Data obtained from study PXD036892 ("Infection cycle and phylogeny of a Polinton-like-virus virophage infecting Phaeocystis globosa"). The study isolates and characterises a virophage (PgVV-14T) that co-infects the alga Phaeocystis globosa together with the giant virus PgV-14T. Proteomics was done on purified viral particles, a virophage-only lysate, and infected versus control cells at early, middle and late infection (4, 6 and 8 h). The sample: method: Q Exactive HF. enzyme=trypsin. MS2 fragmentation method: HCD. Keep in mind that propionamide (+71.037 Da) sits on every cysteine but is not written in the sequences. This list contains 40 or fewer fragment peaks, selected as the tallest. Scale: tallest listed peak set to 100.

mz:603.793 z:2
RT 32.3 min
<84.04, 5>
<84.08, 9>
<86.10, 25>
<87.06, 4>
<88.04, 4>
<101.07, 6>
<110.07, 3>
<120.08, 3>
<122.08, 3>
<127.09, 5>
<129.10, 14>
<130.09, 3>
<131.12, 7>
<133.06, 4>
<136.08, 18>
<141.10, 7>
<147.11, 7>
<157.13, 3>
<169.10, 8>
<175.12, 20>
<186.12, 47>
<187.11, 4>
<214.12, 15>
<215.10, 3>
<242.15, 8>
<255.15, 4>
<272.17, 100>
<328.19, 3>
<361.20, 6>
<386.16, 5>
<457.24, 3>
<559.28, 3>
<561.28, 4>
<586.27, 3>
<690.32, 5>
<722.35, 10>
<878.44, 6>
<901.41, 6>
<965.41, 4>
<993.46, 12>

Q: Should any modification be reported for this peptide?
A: Yes. Modification(s): deamidation on N3.

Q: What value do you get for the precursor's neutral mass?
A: 1205.571 Da, obtained as 2 × (m/z − 1.00728).

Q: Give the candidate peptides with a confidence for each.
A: NVN(deam)GVYTADPR [near certain]

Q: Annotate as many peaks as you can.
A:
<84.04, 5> ?
<84.08, 9> ?
<86.10, 25> ?
<87.06, 4> a1
<88.04, 4> D immonium
<101.07, 6> ?
<110.07, 3> ?
<120.08, 3> ?
<122.08, 3> ?
<127.09, 5> ?
<129.10, 14> ?
<130.09, 3> ?
<131.12, 7> ?
<133.06, 4> ?
<136.08, 18> Y immonium
<141.10, 7> ?
<147.11, 7> ?
<157.13, 3> ?
<169.10, 8> ?
<175.12, 20> y1
<186.12, 47> a2
<187.11, 4> int VN(deam)-CO
<214.12, 15> b2
<215.10, 3> int VN(deam)
<242.15, 8> ?
<255.15, 4> y2-NH3
<272.17, 100> y2
<328.19, 3> ?
<361.20, 6> ?
<386.16, 5> b4
<457.24, 3> ?
<559.28, 3> y5
<561.28, 4> ?
<586.27, 3> ?
<690.32, 5> ?
<722.35, 10> y6
<878.44, 6> y8
<901.41, 6> ?
<965.41, 4> ?
<993.46, 12> y9

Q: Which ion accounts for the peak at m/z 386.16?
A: At m/z 386.16 the ion is b4, which denotes the first 4 residues (NVNG), charge 1+.

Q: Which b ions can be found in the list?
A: b2 and b4.